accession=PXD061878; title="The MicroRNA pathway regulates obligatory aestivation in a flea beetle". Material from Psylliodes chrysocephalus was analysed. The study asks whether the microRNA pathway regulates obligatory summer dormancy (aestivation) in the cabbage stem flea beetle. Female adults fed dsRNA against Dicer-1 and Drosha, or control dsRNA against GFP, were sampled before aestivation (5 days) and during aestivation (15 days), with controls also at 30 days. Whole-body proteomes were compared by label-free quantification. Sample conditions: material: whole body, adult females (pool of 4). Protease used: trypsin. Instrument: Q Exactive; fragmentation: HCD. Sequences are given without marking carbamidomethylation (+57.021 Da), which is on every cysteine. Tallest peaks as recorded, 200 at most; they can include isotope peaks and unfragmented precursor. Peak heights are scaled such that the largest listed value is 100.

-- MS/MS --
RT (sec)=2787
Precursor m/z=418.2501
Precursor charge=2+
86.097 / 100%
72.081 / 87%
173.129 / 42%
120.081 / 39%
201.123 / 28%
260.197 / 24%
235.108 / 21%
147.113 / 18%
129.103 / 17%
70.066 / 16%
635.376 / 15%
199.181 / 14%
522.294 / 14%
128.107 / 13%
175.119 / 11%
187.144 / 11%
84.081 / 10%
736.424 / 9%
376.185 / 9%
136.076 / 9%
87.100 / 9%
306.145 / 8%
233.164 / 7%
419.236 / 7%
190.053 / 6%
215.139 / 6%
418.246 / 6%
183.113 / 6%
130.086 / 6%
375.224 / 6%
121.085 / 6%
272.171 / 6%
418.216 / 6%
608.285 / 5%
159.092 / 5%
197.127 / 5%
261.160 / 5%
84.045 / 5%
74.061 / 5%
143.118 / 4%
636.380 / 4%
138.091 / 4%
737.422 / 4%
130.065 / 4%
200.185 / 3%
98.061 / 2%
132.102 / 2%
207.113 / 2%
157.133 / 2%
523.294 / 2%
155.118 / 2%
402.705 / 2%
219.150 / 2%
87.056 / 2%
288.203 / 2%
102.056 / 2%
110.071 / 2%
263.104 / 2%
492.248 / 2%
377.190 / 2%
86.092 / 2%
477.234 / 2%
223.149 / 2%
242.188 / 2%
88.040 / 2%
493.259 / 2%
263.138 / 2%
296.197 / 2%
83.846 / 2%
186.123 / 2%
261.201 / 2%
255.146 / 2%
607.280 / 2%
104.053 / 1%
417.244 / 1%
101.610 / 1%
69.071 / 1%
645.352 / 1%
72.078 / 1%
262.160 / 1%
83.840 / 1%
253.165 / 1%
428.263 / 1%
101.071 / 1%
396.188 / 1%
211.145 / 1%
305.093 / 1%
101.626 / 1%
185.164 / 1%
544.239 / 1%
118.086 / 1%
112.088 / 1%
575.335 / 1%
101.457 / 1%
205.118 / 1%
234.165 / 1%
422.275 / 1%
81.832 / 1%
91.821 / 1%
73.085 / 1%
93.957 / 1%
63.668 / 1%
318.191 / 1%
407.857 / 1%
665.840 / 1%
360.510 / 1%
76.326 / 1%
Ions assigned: y1 at 147.113 | y2 at 260.197 | y3 at 375.224 | y4 at 522.294 | y5 at 635.376 | y5++ at 318.191 | y6 at 736.424 | b2 at 201.123 | y1-H2O at 129.103 | y1-NH3 at 130.086 | y2-H2O at 242.188 | b2-H2O at 183.113 | b3-H2O at 296.197 | a2 at 173.129 | int TI-CO at 187.144 | int TI-H2O at 197.127 | int TI at 215.139 | int IF-CO at 233.164 | int FD-CO at 235.108 | int IF at 261.160 | int FD at 263.104 | int IFD at 376.185 | int TIFD at 477.234 | immonium V at 72.081 | immonium T at 74.061 | immonium K-NH3 at 84.081 | immonium L/I at 86.097 | immonium D at 88.040 | immonium F at 120.081 | immonium V isotope at 73.085 | immonium L/I isotope at 87.100 | immonium F isotope at 121.085 | int IF-CO isotope at 234.165 | y2 isotope at 261.201 | int IFD isotope at 377.190 | y4 isotope at 523.294 | y5 isotope at 636.380 | y6 isotope at 737.422
Sequence: VTIFDLK
P(correct): 0.99
Modifications: none
Formula: C40H66N8O11
Mass error: +0.6 ppm
Backbone bonds with an ion: 6 of 6
Order not shown by the fragments: none